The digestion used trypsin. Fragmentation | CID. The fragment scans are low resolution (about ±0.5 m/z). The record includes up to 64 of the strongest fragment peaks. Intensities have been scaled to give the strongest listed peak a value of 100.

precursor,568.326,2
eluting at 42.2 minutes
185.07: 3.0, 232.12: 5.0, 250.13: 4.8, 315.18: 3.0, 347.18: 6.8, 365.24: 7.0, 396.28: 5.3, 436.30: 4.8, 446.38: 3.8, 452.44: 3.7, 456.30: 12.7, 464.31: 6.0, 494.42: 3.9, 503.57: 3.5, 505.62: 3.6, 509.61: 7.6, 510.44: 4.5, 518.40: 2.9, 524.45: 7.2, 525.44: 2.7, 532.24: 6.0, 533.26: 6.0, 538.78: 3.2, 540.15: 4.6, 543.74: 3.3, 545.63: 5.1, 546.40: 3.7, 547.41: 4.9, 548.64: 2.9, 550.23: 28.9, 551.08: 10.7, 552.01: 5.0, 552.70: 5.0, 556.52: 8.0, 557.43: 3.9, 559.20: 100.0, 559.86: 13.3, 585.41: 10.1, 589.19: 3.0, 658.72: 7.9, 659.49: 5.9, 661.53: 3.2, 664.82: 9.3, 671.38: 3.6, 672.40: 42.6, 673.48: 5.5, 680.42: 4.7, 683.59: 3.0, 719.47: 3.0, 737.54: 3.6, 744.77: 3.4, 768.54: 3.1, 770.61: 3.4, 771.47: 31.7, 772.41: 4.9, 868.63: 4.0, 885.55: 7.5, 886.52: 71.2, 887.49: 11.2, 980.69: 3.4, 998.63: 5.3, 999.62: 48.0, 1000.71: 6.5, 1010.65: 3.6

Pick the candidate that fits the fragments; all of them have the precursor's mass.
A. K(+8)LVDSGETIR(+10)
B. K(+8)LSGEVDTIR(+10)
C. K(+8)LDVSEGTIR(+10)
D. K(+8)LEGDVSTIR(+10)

Result: C, K(+8)LDVSEGTIR(+10). How many b and y ions match? 9 for A, 5 for B, 13 for C and 8 for D.

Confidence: 0.99
Peak annotations:
  559.20 precursor-H2O++
  886.52 y8
  999.62 y9
  672.40 y6
  771.47 y7
  456.30 y4
  887.49 y8 isotope
  585.41 y5
  365.24 b3
  347.18 b3-H2O
  1000.71 y9 isotope
  533.26 b5-H2O
  464.31 b4
  673.48 y6 isotope
  772.41 y7 isotope
  436.30 a4
  680.42 b6
  446.38 b4-H2O
  737.54 b7
  185.07 y1
  719.47 b7-H2O